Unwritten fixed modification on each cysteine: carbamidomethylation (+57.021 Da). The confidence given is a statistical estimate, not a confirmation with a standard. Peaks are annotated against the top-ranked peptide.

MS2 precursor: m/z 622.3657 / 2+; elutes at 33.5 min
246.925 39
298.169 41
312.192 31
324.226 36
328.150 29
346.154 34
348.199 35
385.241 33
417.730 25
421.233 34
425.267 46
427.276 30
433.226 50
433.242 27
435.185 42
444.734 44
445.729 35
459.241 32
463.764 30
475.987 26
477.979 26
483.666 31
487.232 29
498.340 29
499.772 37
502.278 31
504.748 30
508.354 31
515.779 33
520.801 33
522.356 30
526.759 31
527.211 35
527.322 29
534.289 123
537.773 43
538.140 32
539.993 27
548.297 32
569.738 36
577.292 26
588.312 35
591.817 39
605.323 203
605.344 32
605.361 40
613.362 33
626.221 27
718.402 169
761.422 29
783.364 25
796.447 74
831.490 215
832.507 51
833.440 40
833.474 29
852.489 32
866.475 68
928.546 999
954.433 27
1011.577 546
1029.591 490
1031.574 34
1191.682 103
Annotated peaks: 433.242 -> y5+, 534.289 -> y6+, 605.323 -> y7+, 718.402 -> y8+, 831.490 -> y9+, 928.546 -> y10+, 1029.591 -> y11+, 1011.577 -> y11-H2O+, 613.362 -> p-H2O++, 312.192 -> internal-TPL, 324.226 -> internal-PLL
Match: LTTPLLATASGAK
Conf.: 99%
Cleavages seen: 7 of 12
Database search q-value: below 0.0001
Cleavage: one end was not made by the enzyme
Stretches of unproven order: L1-T2, A9-K13

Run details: Species: Caulobacter vibrioides NA1000. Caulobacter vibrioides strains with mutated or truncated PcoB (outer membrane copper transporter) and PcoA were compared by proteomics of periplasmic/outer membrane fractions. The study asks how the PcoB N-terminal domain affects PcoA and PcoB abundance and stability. Sample conditions: strain: NA1000; medium: PYE. Proteolytic enzyme: trypsin. Spectrometer: timsTOF Pro.